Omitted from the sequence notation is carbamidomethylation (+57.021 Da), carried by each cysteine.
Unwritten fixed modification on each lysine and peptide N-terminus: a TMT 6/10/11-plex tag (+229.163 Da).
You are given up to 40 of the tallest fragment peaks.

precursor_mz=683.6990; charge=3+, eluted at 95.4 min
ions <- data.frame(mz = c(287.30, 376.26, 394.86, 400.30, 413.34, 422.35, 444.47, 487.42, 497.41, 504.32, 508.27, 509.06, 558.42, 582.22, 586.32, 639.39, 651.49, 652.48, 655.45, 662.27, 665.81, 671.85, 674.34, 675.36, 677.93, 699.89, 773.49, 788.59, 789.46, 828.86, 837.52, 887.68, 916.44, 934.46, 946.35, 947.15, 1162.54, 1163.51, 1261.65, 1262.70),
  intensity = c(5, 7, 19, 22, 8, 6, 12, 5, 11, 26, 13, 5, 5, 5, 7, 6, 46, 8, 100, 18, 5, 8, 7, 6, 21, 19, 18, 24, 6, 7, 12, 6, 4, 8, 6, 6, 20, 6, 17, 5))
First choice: DIQSCTVEVHFQK, probability 99%
Modifications: only the fixed ones; Formula: C84[13C]8H147N21[15N]2O27S; Precursor mass error: -0.7 ppm; Matched intensity: 74%; Bond coverage: 7 of 12; Neutral mass: 2048.075 Da; Residues whose order the peaks leave open: D1-Q3, S4-T6, V7-E8
Annotated peaks: {"y1": 376.26, "y2": 504.32, "y3": 651.49, "y4": 788.59, "y4(2+)": 394.86, "y5": 887.68, "y5(2+)": 444.47, "b3": 586.32, "b6": 934.46, "b8": 1162.54, "b9": 1261.65, "b10(2+)": 699.89, "b11(2+)": 773.49, "b12(2+)": 837.52, "b4-H2O": 655.45, "b6-H2O": 916.44, "b7-H2O(2+)": 508.27, "precursor-H2O(3+)": 677.93, "y3 M+1": 652.48, "y4 M+1": 789.46, "b8 M+1": 1163.51, "b9 M+1": 1262.70}

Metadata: The analysed material came from Homo sapiens. Protease for the digest: trypsin. The mass spectrometer used was Orbitrap Fusion Lumos, with CID as the fragmentation method. Low-resolution MS/MS; allow 0.5 m/z on fragment masses.